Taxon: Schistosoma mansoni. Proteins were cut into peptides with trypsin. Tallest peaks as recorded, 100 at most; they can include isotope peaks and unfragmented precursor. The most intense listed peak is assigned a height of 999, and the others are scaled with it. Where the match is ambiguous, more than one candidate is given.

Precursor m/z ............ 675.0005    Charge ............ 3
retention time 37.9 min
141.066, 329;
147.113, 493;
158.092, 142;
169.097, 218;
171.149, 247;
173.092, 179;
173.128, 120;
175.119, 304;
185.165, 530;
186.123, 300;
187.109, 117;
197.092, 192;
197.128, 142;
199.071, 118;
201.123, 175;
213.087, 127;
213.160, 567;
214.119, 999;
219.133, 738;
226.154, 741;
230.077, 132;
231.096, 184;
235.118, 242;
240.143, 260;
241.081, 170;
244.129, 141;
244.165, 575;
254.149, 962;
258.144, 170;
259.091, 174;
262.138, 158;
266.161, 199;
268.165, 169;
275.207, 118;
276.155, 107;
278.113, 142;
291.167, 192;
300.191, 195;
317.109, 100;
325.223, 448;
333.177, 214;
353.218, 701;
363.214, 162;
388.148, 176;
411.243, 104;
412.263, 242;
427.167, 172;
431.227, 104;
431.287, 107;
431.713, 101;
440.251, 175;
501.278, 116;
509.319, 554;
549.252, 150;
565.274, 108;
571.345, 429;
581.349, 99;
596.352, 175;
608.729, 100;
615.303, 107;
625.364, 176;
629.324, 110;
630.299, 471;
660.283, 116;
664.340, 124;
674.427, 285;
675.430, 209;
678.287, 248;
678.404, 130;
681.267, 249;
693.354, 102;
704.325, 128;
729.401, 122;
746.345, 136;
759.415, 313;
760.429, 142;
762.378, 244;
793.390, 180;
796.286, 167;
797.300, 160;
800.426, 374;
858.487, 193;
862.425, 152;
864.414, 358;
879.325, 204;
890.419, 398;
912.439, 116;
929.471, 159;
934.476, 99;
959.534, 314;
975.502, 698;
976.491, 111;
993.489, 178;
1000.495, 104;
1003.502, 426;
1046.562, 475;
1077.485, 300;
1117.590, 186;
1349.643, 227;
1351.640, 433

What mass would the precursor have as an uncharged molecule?
2021.980 Da; that is (m/z − 1.00728) times 3.

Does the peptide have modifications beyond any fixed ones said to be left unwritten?
None to report.

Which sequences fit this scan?
* VNVYNSDNASTVYSPHKK	99%

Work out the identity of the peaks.
147.113 y1 +K, 275.207 y2 +K, 412.263 y3 +H, 509.319 y4 +P, 596.352 y5 +S, 759.415 y6 +Y, 858.487 y7 +V, 959.534 y8 +T, 1046.562 y9 +S, 1117.590 y10 +A, 214.119 b2 +VN, 197.092 b2-NH3, 186.123 a2

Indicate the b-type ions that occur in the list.
b2.